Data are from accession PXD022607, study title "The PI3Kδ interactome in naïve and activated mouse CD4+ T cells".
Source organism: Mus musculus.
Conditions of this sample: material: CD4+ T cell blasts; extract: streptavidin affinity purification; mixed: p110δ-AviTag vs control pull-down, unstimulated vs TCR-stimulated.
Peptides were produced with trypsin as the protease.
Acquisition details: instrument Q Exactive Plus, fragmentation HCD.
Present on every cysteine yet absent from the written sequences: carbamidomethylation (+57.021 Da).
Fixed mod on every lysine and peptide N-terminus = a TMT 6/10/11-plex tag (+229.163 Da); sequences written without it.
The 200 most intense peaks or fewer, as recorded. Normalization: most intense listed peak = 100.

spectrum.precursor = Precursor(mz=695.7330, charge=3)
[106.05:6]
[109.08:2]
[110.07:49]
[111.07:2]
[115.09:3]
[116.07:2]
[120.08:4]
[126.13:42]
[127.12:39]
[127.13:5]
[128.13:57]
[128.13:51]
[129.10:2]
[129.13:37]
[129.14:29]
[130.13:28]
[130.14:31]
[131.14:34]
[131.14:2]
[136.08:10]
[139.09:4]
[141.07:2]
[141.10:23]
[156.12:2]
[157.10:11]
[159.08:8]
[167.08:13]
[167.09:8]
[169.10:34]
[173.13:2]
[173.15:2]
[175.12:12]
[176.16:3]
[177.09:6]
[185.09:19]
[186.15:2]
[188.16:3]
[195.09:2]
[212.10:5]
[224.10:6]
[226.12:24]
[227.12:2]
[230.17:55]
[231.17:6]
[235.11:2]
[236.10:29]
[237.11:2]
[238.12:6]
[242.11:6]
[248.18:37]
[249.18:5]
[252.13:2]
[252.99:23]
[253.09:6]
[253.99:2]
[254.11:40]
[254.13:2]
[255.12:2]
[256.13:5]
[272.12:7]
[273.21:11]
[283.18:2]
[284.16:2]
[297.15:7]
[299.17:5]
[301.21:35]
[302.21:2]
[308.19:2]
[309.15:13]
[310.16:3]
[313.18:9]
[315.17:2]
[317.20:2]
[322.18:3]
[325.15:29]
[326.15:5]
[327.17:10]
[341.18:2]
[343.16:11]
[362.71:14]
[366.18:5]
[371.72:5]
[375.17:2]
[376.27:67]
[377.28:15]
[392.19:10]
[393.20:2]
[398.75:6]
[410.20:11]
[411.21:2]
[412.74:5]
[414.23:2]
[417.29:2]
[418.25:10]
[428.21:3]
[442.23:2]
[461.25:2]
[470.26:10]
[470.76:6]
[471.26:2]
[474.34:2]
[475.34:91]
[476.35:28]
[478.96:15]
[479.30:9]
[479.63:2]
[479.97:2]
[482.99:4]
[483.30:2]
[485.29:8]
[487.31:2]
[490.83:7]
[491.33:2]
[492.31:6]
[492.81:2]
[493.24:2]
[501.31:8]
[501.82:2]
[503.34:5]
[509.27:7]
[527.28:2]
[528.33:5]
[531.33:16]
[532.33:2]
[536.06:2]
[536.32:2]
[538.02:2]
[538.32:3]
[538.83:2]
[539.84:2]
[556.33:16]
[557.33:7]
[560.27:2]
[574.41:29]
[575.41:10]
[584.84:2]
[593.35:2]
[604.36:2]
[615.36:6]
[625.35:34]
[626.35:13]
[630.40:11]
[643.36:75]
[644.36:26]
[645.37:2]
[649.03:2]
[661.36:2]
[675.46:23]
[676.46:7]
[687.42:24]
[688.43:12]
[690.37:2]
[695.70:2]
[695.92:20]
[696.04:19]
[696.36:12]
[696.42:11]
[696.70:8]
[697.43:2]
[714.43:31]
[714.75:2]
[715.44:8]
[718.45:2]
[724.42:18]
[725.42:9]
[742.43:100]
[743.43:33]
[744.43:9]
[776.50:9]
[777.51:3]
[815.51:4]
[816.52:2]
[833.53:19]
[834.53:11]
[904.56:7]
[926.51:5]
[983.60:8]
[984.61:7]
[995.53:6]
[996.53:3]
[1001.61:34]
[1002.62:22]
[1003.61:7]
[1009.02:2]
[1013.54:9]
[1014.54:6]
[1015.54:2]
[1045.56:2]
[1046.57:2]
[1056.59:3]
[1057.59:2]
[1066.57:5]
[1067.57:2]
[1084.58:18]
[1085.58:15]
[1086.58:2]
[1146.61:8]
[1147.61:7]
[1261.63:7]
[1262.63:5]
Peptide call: APSASVPSSAPAGTTVVK
Estimated confidence: 99%
Modified residues: only the fixed ones; Formula: C86[13C]8H159N21[15N]2O29; Calculated mass: 2084.1883 Da; Protein's organism: Mus musculus; Precursor neutral mass: 2084.177 Da
Annotation: 126.13 [reporter ion] | 127.12 [reporter ion] | 127.13 [reporter ion] | 128.13 [reporter ion] | 128.13 [reporter ion] | 129.13 [reporter ion] | 129.14 [reporter ion] | 130.13 [reporter ion] | 130.14 [reporter ion] | 131.14 [reporter ion] | 131.14 [reporter ion] | 141.07 [internal SA-H2O] | 141.10 [internal AP-CO] | 157.10 [internal PS-CO] | 159.08 [internal SA] | 167.08 [internal PS-H2O] | 169.10 [internal AP] | 185.09 [internal PS] | 226.12 [internal PAG] | 227.12 [internal PAG M+1] | 230.17 [tag ion] | 231.17 [tag ion M+1] | 238.12 [internal PSA-H2O] | 254.11 [internal PSS-H2O] | 255.12 [internal PSS-H2O M+1] | 256.13 [internal PSA] | 272.12 [internal PSS] | 273.21 [a1] | 284.16 [internal SVP] | 297.15 [internal APAG] | 301.21 [b1] | 302.21 [b1 M+1] | 327.17 [internal SAPA] | 343.16 [internal PSAS] | 376.27 [y1] | 377.28 [y1 M+1] | 428.21 [internal PAGTT] | 442.23 [internal PSASV] | 475.34 [y2] | 476.35 [y2 M+1] | 485.29 [b3] | 492.31 [y8-H2O++] | 492.81 [y8-H2O++ M+1] | 501.31 [y8++] | 501.82 [y8++ M+1] | 527.28 [internal PAGTTV] | 528.33 [a4] | 538.32 [b4-H2O] | 556.33 [b4] | 557.33 [b4 M+1] | 574.41 [y3] | 575.41 [y3 M+1] | 615.36 [a5] | 625.35 [b5-H2O] | 626.35 [b5-H2O M+1] | 643.36 [b5] | 644.36 [b5 M+1] | 645.37 [b5 M+2] | 675.46 [y4] | 676.46 [y4 M+1] | 714.43 [a6] | 715.44 [a6 M+1] | 724.42 [b6-H2O] | 725.42 [b6-H2O M+1] | 742.43 [b6] | 743.43 [b6 M+1] | 744.43 [b6 M+2] | 776.50 [y5] | 777.51 [y5 M+1] | 815.51 [y6-H2O] | 816.52 [y6-H2O M+1] | 833.53 [y6] | 834.53 [y6 M+1] | 904.56 [y7] | 926.51 [b8] | 983.60 [y8-H2O] | 984.61 [y8-H2O M+1] | 995.53 [b9-H2O] | 996.53 [b9-H2O M+1] | 1001.61 [y8] | 1002.62 [y8 M+1] | 1003.61 [y8 M+2] | 1013.54 [b9] | 1014.54 [b9 M+1] | 1015.54 [b9 M+2] | 1056.59 [a10] | 1057.59 [a10 M+1] | 1066.57 [b10-H2O] | 1067.57 [b10-H2O M+1] | 1084.58 [b10] | 1085.58 [b10 M+1] | 1086.58 [b10 M+2]